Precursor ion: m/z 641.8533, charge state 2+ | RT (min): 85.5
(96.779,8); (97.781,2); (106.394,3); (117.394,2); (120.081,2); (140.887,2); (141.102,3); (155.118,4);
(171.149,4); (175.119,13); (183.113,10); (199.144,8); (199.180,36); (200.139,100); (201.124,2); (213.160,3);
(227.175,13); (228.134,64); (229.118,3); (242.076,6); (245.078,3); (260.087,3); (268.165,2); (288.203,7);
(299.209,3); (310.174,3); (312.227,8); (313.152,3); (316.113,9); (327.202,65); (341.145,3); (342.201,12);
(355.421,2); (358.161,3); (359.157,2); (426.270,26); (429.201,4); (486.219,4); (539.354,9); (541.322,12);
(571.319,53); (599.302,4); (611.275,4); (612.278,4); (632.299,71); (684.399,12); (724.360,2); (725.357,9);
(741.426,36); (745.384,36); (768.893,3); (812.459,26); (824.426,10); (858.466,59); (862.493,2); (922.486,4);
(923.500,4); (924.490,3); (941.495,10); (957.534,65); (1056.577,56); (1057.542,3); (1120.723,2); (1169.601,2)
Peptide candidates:
- ILDEAGLPGELR (99%)
Modifications: none | Calculated mass: 1281.6929 Da | Explained intensity: 26% | Bond coverage: 9 of 11 | Source protein: Bifunctional aspartokinase/homoserine dehydrogenase 2 (metL, P00562) | Protein positions: 375-386 | Taxon: Escherichia coli | Neutral mass: 1281.692 Da
Fragment assignments: 571.319 = y5, 199.180 = a2, 741.426 = y7, 812.459 = y8, 175.119 = y1, 227.175 = b2, 342.201 = b3, 684.399 = y6, 941.495 = y9, 316.113 = internal-DEA, 288.203 = y2, 923.500 = y9-H2O, 599.302 = b6, 358.161 = internal-LDE, 924.490 = y9-NH3, 1169.601 = y11, 268.165 = internal-GLP
Likely interfering peptide: NIVVILPSSGER (2+, m/z 642.37): 228.134 = b2, 327.202 = b3, 426.270 = b4, 539.354 = b5, 632.299 = y6, 745.384 = y7, 858.466 = y8, 957.534 = y9

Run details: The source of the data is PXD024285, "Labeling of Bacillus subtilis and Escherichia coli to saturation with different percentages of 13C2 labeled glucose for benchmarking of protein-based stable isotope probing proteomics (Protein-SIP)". The study's record names Escherichia coli and Bacillus subtilis subsp. subtilis 6051-HGW. Cell pellets lysed in SDS/DTT buffer at 95 °C, FASP tryptic digestion; 400-800 ng peptides on C18 precolumn and 50 cm PepMap C18 column, 140 min gradient, Q Exactive Plus, MS1 resolution 70,000, data-dependent MS/MS. The sample: strain: K12; material: cells; medium: M9 minimal medium with glucose; treatment: glucose-2-13C labeling; dose: 0% 13C2 glucose (natural abundance). The proteins underwent trypsin digestion. Acquisition details: instrument Q Exactive Plus, fragmentation HCD.